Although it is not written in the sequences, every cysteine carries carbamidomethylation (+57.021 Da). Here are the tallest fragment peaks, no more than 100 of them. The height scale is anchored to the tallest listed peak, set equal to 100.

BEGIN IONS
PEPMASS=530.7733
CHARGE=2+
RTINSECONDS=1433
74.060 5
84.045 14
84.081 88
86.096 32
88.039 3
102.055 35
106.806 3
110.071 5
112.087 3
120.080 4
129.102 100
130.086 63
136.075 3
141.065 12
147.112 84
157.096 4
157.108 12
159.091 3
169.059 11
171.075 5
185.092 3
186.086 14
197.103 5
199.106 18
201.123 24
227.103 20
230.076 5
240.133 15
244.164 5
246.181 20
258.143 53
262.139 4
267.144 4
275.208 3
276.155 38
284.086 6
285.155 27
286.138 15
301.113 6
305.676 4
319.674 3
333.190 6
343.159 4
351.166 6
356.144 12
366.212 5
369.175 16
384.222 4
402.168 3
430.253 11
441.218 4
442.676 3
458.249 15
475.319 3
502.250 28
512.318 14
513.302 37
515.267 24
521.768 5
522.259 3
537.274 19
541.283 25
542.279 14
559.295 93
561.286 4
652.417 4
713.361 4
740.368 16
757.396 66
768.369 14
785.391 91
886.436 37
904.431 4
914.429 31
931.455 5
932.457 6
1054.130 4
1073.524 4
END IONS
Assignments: {"147.112": "y1 +K", "276.155": "y2 +E", "502.250": "y4 +PE", "904.431": "y8", "458.249": "b4", "559.295": "b5 +T", "785.391": "b7 +PE", "914.429": "b8 +E", "129.102": "y1-H2O", "130.086": "y1-NH3", "258.143": "y2-H2O", "886.436": "y8-H2O", "197.103": "b2-NH3", "441.218": "b4-NH3", "541.283": "b5-H2O", "319.674": "b6-H2O(2+)", "768.369": "b7-NH3", "430.253": "a4", "757.396": "a7", "521.768": "prec-H2O(2+)", "522.259": "prec-NH3(2+)", "199.106": "internal TP", "227.103": "internal PE", "356.144": "internal PEE", "74.060": "imm. T", "84.045": "imm. E-H2O", "84.081": "imm. K-NH3", "102.055": "imm. E", "112.087": "imm. R-NH3", "120.080": "imm. F"}
Proposed sequence: RGPFTPEEK (prob. 95%)
Formula: C47H73N13O15 | Precursor error: -2.7 ppm | Matched intensity: 68% | Cleavages seen: 5 of 8 | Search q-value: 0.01 | Protein: Succinate dehydrogenase [ubiquinone] cytochrome b small subunit (MEDL_55971, A0A8S3UMG8) | Organism: Mytilus edulis | Observed mass: 1059.532 Da

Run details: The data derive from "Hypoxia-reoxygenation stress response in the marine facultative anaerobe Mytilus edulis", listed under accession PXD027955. Sample species: Mytilus edulis. Recorded for this sample: material: digestive gland mitochondria; extract: phosphoprotein enrichment; treatment: hypoxia-reoxygenation (10 min anoxia, 15 min reoxygenation). The digest was prepared with trypsin. Data were collected on Q Exactive.